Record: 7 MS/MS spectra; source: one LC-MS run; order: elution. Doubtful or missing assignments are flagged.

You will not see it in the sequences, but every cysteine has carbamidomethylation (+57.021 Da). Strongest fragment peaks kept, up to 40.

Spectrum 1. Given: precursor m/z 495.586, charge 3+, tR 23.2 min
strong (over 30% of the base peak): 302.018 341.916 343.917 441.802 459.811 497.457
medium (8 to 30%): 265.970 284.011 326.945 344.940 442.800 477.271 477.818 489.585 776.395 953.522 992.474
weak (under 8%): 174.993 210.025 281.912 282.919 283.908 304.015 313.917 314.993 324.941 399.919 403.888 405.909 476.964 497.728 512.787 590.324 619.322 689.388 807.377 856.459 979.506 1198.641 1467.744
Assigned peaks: {"y8": 856.459, "y9 +P": 953.522, "y9^2+": 477.271, "y10^2+ +A": 512.787, "y12 +SS": 1198.641, "precursor-H2O^3+": 489.585}
Candidates, best first:
1) QSASSAPAEQRPAGK 90%
Theoretical neutral mass: 1483.7379 Da
Share of listed intensity explained: 9%
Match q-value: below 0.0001

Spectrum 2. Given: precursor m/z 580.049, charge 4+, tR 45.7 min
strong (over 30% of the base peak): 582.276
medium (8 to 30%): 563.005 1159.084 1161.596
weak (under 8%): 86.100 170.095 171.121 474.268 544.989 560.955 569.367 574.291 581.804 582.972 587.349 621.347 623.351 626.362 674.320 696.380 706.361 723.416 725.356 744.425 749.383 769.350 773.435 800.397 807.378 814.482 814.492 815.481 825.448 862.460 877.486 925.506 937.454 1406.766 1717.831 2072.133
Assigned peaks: {"y5": 626.362, "y6 +P": 723.416, "y8 +TT": 925.506, "y19": 2072.133, "precursor^2+": 1159.084}
Candidates, best first:
1) NMPAGPYKADHPLTTPPPKER 60%

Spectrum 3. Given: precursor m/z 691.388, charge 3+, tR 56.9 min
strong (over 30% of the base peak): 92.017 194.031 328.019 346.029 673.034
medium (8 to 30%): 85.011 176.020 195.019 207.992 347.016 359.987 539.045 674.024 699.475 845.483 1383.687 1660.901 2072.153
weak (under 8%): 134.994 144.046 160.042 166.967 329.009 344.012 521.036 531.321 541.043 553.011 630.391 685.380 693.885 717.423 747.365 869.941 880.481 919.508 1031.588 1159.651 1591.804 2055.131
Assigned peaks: {"y5": 531.321, "y6 +V": 630.391, "y7 +S": 717.423, "y8 +Q": 845.483, "y10 +SV": 1031.588, "y11 +Q": 1159.651, "y16": 1660.901, "y17^2+ +V": 880.481, "precursor-H2O^3+": 685.380, "precursor": 2072.153}
Candidates, best first:
1) QALVASTNKQSVQSVVVSAR 90%
Theoretical neutral mass: 2071.1386 Da
Share of listed intensity explained: 12%
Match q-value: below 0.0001

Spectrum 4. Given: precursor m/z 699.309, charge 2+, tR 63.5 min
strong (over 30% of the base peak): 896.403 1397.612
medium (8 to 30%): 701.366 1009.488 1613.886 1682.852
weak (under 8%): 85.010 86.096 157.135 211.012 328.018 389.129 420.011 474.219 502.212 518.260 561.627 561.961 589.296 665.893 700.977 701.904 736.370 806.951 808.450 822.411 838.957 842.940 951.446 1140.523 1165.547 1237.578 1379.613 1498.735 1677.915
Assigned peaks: {"y6": 518.260, "y7 +A": 589.296, "y8 +F": 736.370, "y9 +C": 896.403, "y10 +I": 1009.488, "y11 +M": 1140.523, "y12 +P": 1237.578, "b3 +CPM": 389.129, "b4 +I": 502.212, "a4": 474.219, "precursor": 1397.612, "immonium L/I": 86.096}
Candidates, best first:
1) CPMICFAASGGAR 99%
Theoretical neutral mass: 1396.6050 Da
Share of listed intensity explained: 72%
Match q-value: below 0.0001

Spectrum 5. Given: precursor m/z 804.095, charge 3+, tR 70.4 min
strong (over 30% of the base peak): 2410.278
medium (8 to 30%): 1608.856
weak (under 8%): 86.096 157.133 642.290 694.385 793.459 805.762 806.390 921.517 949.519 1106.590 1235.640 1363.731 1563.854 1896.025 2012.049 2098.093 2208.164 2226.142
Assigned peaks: {"y6": 694.385, "y7 +V": 793.459, "y8 +Q": 921.517, "y10 +GQ": 1106.590, "y11 +E": 1235.640, "y12 +K": 1363.731, "y14 +SL": 1563.854, "y17 +GFK": 1896.025, "y19 +SD": 2098.093, "y20 +Q": 2226.142, "y20-H2O": 2208.164, "a2": 157.133, "precursor": 2410.278, "immonium L/I": 86.096}
Candidates, best first:
1) AIQSDGFKSLKEGQQVSFIATR 90%
Theoretical neutral mass: 2409.2652 Da
Share of listed intensity explained: 81%
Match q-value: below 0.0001
Taxon: Pseudomonas fluorescens

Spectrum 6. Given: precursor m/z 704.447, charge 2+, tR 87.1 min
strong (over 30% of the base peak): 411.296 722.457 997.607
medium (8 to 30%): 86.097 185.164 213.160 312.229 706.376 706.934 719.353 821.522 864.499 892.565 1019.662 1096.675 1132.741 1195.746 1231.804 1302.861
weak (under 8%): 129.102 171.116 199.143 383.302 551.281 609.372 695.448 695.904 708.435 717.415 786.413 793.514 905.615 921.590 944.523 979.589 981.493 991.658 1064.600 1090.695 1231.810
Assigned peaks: {"y10": 997.607, "y11 +V": 1096.675, "y12 +V": 1195.746, "b2 +VI": 213.160, "b3 +V": 312.229, "b4 +V": 411.296, "b9": 905.615, "b10 +N": 1019.662, "b11 +I": 1132.741, "b12 +V": 1231.810, "b13 +A": 1302.861, "y10-H2O": 979.589, "a2": 185.164, "a4": 383.302, "precursor-H2O^2+": 695.448, "int(VV)": 199.143, "int(PGKLVN)": 609.372, "immonium L/I": 86.097}
Candidates, best first:
1) VIVVPGKLVNIVAS 99%
Theoretical neutral mass: 1406.8861 Da
Share of listed intensity explained: 59%
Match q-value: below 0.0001
Taxon: Pseudomonas fluorescens

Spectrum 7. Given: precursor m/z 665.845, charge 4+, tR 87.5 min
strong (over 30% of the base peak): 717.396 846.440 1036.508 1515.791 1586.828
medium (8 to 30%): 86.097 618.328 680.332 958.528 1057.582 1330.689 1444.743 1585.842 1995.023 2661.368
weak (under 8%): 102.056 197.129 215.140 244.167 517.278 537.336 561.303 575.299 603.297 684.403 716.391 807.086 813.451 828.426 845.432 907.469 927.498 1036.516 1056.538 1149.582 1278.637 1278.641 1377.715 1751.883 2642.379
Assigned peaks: {"y7": 716.391, "y8 +E": 845.432, "y9 +I": 958.528, "y10 +V": 1057.582, "y13 +YSH": 1444.743, "y14 +A": 1515.791, "y15 +A": 1586.828, "y8-NH3": 828.426, "b5-H2O": 537.336, "b6-H2O": 684.403, "b7-H2O": 813.451, "b8-H2O": 927.498, "b9-H2O": 1056.538, "a1": 102.056, "a2": 215.140, "precursor^2+": 1330.689, "immonium L/I": 86.097}
Candidates, best first:
1) EIAKLFENEAAYSHVIELNVDGAK 90%
Theoretical neutral mass: 2659.3493 Da
Share of listed intensity explained: 35%
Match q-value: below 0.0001
Taxon: Pseudomonas fluorescens

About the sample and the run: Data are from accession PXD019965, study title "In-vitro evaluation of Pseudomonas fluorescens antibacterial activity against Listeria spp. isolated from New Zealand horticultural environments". The sample was taken from Pseudomonas fluorescens. Proteins were proteolysed with trypsin. Measured on TripleTOF 6600.